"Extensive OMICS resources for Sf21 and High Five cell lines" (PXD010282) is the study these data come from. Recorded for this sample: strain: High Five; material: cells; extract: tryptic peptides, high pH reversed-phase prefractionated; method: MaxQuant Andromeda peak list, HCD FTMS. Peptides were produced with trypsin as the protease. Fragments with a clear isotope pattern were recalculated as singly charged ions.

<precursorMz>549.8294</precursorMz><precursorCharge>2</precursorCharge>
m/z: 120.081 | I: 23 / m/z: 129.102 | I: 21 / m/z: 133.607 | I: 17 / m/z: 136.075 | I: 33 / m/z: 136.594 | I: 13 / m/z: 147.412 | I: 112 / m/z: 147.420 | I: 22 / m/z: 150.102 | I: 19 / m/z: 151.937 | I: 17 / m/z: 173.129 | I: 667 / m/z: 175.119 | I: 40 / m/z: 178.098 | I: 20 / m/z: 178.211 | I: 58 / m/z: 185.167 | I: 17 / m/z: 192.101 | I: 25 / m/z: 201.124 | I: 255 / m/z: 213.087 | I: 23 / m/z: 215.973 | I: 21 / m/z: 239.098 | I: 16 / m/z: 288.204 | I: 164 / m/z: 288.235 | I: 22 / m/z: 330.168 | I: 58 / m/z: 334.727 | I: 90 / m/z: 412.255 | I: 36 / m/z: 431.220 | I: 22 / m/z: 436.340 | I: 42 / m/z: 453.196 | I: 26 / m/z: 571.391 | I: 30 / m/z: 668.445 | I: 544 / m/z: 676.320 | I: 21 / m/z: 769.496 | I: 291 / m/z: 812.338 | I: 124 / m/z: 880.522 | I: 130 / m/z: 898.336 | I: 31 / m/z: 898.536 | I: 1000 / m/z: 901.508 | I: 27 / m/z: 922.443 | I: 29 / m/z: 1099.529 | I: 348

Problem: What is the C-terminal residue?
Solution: Arginine (R)

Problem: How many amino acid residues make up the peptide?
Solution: Its length is 10 residues.

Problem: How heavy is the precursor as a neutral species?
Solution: M = (m/z − 1.00728) × 2 = 1097.644 Da.

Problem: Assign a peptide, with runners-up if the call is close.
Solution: TVETPALLVR (very strong)

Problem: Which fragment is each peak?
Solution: 175.119 [y1 +R]; 571.391 [y5]; 668.445 [y6 +P]; 334.727 [y6^2]; 769.496 [y7 +T]; 898.536 [y8 +E]; 201.124 [b2 +TV]; 330.168 [b3 +E]; 431.220 [b4 +T]; 880.522 [y8-H2O]; 173.129 [a2]

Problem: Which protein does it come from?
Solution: GRIP and coiled-coil domain-containing protein 1 (LOC118265402, A0A9R0EAF4, Spodoptera frugiperda), residues 209 to 218 (shared; other genes: 2).

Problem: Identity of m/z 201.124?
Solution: m/z: 201.124 | Ion: b2 | Description: the first 2 residues (TV), charge 1+

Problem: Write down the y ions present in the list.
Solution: y1, y5, y6, y7 and y8.

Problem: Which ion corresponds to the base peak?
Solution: m/z 898.536: y8, the last 8 residues (ETPALLVR), charge 1+.